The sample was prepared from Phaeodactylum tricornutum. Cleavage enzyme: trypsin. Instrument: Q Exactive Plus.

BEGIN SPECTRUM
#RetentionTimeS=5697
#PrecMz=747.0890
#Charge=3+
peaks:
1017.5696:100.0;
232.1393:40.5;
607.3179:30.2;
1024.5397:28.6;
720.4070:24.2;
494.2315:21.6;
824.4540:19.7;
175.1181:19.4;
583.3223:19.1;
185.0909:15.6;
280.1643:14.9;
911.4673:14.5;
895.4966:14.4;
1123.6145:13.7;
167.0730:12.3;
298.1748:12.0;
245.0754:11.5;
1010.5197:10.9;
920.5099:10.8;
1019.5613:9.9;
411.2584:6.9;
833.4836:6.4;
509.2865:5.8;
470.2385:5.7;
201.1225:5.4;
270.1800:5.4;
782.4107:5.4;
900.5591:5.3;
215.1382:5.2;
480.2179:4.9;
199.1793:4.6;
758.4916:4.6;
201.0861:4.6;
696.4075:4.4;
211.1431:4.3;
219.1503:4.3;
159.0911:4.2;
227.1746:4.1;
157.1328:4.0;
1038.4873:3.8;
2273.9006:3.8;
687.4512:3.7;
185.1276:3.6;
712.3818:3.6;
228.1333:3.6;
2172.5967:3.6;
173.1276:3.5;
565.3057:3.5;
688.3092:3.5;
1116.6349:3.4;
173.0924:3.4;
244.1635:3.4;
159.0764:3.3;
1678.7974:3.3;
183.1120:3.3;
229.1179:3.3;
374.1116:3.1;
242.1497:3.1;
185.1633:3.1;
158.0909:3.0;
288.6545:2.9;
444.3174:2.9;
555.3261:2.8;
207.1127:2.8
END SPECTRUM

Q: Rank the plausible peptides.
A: IPSWVLQAEVVPSLLIFDGR [99%]

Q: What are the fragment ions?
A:
- 158.0909: y1-NH3
- 159.0911: W immonium
- 173.0924: internal AE-CO
- 173.1276: internal SL-CO
- 175.1181: y1
- 183.1120: internal SL-H2O
- 185.0909: internal PS
- 199.1793: internal LL-CO
- 201.0861: internal AE
- 201.1225: internal SL
- 211.1431: b2
- 227.1746: internal LL
- 229.1179: internal EV
- 232.1393: y2
- 242.1497: internal LQ
- 270.1800: a3
- 280.1643: b3-H2O
- 298.1748: b3
- 411.2584: internal PSLL
- 470.2385: internal PSWV
- 494.2315: y4
- 509.2865: y9^2+
- 555.3261: a5
- 565.3057: b5-H2O
- 583.3223: b5
- 607.3179: y5
- 696.4075: b6
- 720.4070: y6
- 824.4540: b7
- 833.4836: y7
- 895.4966: b8
- 920.5099: y8
- 1017.5696: y9
- 1024.5397: b9
- 1116.6349: y10
- 1123.6145: b10